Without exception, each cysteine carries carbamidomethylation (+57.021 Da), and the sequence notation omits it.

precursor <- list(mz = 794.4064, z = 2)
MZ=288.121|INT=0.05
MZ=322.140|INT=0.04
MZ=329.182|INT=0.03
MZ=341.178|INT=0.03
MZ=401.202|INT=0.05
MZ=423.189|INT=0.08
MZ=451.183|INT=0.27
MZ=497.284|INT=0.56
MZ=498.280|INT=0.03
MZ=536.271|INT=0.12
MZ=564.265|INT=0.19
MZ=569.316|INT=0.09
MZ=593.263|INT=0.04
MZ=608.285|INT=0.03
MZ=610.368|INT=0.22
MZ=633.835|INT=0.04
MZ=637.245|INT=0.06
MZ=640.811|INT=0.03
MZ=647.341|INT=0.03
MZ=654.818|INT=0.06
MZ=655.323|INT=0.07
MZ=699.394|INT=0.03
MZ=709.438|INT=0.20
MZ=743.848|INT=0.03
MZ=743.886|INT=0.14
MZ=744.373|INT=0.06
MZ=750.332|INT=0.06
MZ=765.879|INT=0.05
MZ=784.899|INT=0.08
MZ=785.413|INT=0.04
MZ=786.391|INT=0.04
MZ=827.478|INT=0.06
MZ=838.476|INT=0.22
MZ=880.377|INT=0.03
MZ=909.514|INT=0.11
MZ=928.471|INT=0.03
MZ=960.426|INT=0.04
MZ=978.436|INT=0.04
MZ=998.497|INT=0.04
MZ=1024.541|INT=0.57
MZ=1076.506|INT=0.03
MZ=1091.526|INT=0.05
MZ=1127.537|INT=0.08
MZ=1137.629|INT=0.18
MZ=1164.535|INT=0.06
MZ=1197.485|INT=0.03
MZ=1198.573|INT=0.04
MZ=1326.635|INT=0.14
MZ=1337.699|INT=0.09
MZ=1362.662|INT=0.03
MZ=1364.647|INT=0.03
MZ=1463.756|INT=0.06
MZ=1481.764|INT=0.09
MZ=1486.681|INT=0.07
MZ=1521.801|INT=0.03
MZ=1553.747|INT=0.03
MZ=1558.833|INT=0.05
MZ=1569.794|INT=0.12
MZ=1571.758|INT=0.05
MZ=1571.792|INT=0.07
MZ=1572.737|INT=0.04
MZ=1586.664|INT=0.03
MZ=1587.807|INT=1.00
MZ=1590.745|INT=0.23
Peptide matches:
1. YSAEIN(deam)AEVIPQPR [near certain]
Mods: deamidation on N6
Formula: C70H110N18O24
Monoisotopic mass: 1586.7940 Da
Intensity explained: 64%
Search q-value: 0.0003
Measured neutral mass: 1586.798 Da
Order not shown by the fragments: Y1-S2, P11-R14
Fragment assignments:
288.121	internal SAE
322.140	b3
401.202	internal SAEI
423.189	a4
451.183	b4
497.284	y4
536.271	a5
564.265	b5
569.316	y10²⁺
610.368	y5
633.835	y11²⁺
709.438	y6
750.332	b7
838.476	y7
909.514	y8
960.426	b9-H2O
978.436	b9
1024.541	y9
1091.526	b10
1137.629	y10
1337.699	y12
1587.807	parent

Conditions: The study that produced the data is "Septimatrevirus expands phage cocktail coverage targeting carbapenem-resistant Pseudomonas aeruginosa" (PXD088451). Digestion protease: trypsin. Instrument used: timsTOF HT.